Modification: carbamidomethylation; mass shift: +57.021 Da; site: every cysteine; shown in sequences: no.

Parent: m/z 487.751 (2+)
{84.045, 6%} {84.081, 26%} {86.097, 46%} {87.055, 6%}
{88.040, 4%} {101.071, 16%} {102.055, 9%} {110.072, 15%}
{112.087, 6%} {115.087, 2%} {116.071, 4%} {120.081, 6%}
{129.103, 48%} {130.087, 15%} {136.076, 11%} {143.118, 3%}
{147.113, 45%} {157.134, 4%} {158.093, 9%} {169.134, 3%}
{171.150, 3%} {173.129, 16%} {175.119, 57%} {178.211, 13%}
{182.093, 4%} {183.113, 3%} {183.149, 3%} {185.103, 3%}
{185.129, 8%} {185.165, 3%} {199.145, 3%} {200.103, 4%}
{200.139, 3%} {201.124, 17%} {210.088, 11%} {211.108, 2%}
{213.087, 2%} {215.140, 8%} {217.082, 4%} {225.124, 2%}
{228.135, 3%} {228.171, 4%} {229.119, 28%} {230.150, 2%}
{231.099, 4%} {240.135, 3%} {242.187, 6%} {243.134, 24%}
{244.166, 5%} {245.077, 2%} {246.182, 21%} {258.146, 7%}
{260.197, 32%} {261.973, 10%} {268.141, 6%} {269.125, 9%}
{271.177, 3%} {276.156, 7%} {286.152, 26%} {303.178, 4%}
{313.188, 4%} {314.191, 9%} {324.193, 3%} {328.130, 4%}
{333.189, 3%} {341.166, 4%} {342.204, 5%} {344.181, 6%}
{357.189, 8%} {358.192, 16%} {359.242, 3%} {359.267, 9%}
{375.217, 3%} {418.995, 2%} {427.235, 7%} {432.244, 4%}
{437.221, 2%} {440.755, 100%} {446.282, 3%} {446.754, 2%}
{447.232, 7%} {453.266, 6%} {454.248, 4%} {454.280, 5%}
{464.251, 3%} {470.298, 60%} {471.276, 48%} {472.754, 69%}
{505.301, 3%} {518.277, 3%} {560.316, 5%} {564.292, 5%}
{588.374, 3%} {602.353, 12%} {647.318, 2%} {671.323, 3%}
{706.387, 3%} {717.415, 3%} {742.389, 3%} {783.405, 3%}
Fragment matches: {"84.045": "imm(E-H2O)", "84.081": "imm(K-NH3)", "86.097": "imm(L/I)", "88.040": "imm(D)", "102.055": "imm(E)", "129.103": "y1-H2O", "130.087": "y1-NH3", "147.113": "y1", "215.140": "a2", "225.124": "b2-H2O", "242.187": "y2-H2O", "243.134": "b2", "260.197": "y2", "324.193": "int. EVI-H2O", "342.204": "int. EVI", "344.181": "a3", "358.192": "y6-NH3++", "359.267": "y3", "470.298": "y4-H2O", "471.276": "y4-NH3"}
Proposed peptide: (+42.01)-LSEDEVIK, 90%
Modifications: acetylation on the N-terminus; Calculated monoisotopic mass: 973.4968 Da; Backbone bonds with an ion: 4 of 7; Order taken from the database: L1-S2, E3-E5

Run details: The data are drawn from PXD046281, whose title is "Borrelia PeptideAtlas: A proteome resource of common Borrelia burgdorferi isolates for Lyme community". The sample was obtained from Borreliella burgdorferi.